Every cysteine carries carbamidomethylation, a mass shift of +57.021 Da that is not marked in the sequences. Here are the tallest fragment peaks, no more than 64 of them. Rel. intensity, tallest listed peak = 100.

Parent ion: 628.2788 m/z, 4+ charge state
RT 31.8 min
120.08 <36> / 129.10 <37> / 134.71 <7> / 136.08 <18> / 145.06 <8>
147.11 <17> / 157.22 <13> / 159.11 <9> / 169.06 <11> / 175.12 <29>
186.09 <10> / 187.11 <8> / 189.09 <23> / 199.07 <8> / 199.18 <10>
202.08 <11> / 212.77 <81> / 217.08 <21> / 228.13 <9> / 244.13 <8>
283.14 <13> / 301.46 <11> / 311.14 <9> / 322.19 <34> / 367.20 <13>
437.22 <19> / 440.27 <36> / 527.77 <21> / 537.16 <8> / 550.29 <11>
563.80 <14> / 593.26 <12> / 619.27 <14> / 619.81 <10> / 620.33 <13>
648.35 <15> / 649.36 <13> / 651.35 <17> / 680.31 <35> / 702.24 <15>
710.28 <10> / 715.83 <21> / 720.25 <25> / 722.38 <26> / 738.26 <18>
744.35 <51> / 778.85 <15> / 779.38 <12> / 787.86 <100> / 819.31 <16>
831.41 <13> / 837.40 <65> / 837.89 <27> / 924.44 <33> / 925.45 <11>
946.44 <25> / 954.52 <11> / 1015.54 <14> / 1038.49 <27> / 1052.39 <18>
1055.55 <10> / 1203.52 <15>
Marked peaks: 147.11: y1 +K, 440.27: y3 +HR, 1203.52: y10, 680.31: y12(2+) +GV, 715.83: y13(2+) +A, 744.35: y14(2+) +G, 787.86: y15(2+) +S, 837.40: y16(2+) +V, 738.26: b7, 129.10: y1-H2O, 593.26: y10-H2O(2+), 778.85: y15-H2O(2+), 1038.49: y20-H2O(2+), 720.25: b7-H2O, 819.31: b8-H2O, 217.08: a2, 145.06: int(GS), 159.11: int(VS-CO), 186.09: int(GAG), 187.11: int(VS), 189.09: int(ST), 228.13: int(AGV), 244.13: int(VSG), 120.08: imm(F)
Top candidate: EDDGSSFVVSGAGVEEDSSTDHRK (90%)
PTMs: none | Formula: C101H156N30O45 | Error: +0.8 ppm | Backbone bonds with an ion: 9 of 23 | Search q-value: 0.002 | Taxon: Danio rerio | Precursor neutral mass: 2509.086 Da

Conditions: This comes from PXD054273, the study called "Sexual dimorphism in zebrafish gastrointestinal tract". Biological source: Danio rerio. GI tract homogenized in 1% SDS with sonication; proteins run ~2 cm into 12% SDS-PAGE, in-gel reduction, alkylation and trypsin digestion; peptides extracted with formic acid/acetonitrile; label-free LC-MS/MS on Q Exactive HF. Experimental condition: material: gastrointestinal tract. Digestion was done with trypsin. Mass spectrometer Q Exactive HF, fragmentation HCD.